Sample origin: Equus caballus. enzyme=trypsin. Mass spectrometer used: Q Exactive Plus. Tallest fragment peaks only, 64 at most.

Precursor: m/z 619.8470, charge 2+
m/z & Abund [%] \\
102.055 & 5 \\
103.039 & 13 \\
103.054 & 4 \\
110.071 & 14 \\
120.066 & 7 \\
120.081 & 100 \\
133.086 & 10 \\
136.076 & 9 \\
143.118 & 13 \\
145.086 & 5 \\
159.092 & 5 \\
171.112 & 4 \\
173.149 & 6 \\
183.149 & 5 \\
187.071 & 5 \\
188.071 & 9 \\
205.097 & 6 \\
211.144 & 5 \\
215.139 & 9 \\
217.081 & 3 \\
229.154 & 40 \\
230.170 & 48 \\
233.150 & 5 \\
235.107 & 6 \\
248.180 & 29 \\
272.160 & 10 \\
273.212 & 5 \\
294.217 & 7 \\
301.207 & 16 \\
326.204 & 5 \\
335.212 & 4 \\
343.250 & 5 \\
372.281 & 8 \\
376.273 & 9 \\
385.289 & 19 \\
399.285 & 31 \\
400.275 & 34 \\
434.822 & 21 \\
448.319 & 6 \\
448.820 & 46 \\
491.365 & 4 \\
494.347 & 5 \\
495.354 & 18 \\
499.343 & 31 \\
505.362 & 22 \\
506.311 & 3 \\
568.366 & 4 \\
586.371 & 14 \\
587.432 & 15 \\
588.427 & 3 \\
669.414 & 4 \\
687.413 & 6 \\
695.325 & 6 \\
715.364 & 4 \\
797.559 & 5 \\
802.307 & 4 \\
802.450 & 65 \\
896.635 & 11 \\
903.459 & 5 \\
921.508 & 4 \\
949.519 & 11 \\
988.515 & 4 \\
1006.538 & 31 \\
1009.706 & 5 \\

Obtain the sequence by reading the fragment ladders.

With m/z 619.8470 and charge 2+, the precursor has a neutral mass of 1237.679 Da.

b series, read from the N-terminus, beginning at a proton (1.007):
b1 301.207: +300.200 = A with the terminal +229.16
b2 400.275: +99.068 = V
b3 499.343: +99.068 = V
b4 586.371: +87.028 = S
b6 802.450: +216.079 = a gap (could be D + T, or E + S, in either order)
b7 949.519: +147.069 = F
b8 1006.538: +57.019 = G
Gap between the last b ion and the whole peptide (MH+, less water): 214.14 = a gap (could be L/I + T, in either order)

That gives (tmt)-AVVS[216.079]FG[214.14]; these steps do not settle the rest.

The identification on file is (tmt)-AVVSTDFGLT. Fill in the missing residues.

Gap 216.079 -> TD (216.075)
Gap 214.14 -> LT (214.132)
The peptide's calculated mass is 1237.676 Da.

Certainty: very high, 99%
Peak annotations: y1 120.066; y2 233.150; b1 301.207; b2 400.275; b3 499.343; b4 586.371; b6 802.450; b7 949.519; b8 1006.538; y1-18 102.055; y2-18 215.139; y3-18 272.160; b4-18 568.366; b5-18 669.414; a1 273.212; a2 372.281; internal GL-28 143.118; internal GL 171.112; internal FG 205.097; internal TD 217.081; imm(F) 120.081; cleaved tag 230.170